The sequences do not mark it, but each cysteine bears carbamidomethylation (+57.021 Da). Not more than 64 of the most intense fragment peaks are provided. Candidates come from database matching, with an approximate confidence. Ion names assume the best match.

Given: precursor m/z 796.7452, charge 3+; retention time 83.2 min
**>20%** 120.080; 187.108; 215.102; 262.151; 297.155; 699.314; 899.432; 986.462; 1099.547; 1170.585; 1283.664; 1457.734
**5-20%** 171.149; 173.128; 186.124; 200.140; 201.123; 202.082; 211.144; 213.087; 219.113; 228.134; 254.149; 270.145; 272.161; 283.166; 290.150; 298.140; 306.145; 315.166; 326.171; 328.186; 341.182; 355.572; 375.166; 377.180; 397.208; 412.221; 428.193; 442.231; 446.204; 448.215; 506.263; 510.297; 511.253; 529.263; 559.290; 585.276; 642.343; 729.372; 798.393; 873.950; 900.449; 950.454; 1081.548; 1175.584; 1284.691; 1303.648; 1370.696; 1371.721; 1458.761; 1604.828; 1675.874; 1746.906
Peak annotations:
262.151: y2
377.180: y3
448.215: y4
585.276: y5
699.314: y6
798.393: y7
899.432: y8
986.462: y9
1099.547: y10
1170.585: y11
1283.664: y12
1370.696: y13
1457.734: y14
729.372: y14++
1604.828: y15
1746.906: y17
873.950: y17++
215.102: b2
328.186: b3
442.231: b4
529.263: b5
642.343: b6
1081.548: y10-H2O
511.253: b5-H2O
187.108: a2
173.128: internal-SI-CO
200.140: internal-LN-CO
201.123: internal-SI
202.082: internal-NS
219.113: internal-AF
228.134: internal-LN
254.149: internal-SIA-H2O
272.161: internal-SIA
290.150: internal-AAF
297.155: internal-LNS-H2O
306.145: internal-AFS
315.166: internal-LNS
120.080: imm(F)
Match: DVLNSIAAFSSIAISTVNHADSR
How sure: 99%
Modified residues: none | Mass error: +2.4 ppm | Source protein: Dedicator of cytokinesis protein 10 (DOCK10, Q96BY6) | Organism: Homo sapiens | Order not shown by the fragments: D1-V2, S22-R23

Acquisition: Material from Homo sapiens was analysed. Conditions of this sample: clinical group: histologically normal; time: adult; material: CD8+ T cells; extract: SDS-PAGE gel protein fractionation; method: gel fractionation, LTQ Orbitrap Elite; fraction: 06. Protein digestion was performed with trypsin. Fragmentation = HCD.